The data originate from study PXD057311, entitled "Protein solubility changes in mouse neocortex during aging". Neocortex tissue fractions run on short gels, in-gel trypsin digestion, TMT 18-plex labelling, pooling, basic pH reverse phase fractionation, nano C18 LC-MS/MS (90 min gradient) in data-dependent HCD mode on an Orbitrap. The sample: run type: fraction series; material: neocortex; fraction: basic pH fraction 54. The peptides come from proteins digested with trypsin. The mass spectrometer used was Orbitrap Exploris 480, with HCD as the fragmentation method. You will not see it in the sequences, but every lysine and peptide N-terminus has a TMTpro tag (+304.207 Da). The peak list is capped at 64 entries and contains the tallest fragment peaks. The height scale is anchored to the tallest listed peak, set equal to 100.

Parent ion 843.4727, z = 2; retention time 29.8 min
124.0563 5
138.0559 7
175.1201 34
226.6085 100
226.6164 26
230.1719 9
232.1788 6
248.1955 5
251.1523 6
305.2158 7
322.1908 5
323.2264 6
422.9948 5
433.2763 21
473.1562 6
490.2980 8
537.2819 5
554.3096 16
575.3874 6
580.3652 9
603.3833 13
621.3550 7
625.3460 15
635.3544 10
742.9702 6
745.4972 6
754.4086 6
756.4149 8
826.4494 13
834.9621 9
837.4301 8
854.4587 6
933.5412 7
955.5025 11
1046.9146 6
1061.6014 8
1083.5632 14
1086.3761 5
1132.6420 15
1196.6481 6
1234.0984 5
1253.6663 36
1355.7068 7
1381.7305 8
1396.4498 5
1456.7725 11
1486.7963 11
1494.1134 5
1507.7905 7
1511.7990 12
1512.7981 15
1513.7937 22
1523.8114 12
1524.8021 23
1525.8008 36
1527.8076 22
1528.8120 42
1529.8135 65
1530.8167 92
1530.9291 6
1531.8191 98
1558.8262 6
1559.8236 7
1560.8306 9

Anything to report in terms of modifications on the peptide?
No.

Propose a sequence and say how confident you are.
1. QGLQTTQAHLER (confidence 99%)

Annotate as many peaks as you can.
175.12 is y1 | 305.22 is cleaved tag | 322.19 is internal-AHL | 433.28 is b1 | 490.30 is b2 | 537.28 is y4-NH3 | 554.31 is y4 | 575.39 is a3 | 603.38 is b3 | 625.35 is y5 | 635.35 is b9²⁺ | 756.41 is b11²⁺ | 834.96 is precursor-NH3²⁺ | 837.43 is y7-NH3 | 854.46 is y7 | 933.54 is b6 | 955.50 is y8 | 1061.60 is b7 | 1083.56 is y9 | 1132.64 is b8 | 1196.65 is y10 | 1253.67 is y11

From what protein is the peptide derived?
GTPase-activating protein and VPS9 domain-containing protein 1 (Gapvd1, Q6PAR5), residues 1202 to 1213.

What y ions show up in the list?
y1, y4, y5, y7, y8, y9, y10 and y11.